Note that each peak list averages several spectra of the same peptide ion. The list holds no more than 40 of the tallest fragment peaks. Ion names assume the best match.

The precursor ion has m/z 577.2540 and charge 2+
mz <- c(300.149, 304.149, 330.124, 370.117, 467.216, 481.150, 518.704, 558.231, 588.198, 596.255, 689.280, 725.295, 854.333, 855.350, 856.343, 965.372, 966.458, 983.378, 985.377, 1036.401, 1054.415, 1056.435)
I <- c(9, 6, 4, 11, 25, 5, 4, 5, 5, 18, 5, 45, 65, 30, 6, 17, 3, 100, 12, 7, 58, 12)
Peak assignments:
- 467.216: y3 +YER
- 596.255: y4 +E
- 725.295: y5 +E
- 854.333: y6 +E
- 983.378: y7 +E
- 1054.415: y8 +A
- 300.149: b3 +VAE
- 558.231: b5 +EE
- 965.372: y7-H2O
- 1036.401: y8-H2O
- 518.704: y8-H2O^2
- 330.124: AEE internal
- 855.350: y6 M+1
- 856.343: y6 M+2
Peptide: VAEEEEYER, probability 99%
Monoisotopic mass: 1152.4935 Da
Explained intensity: 87%
Bond coverage: 6 of 8

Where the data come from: The specimen is from Zea mays. Dissociation method: CID.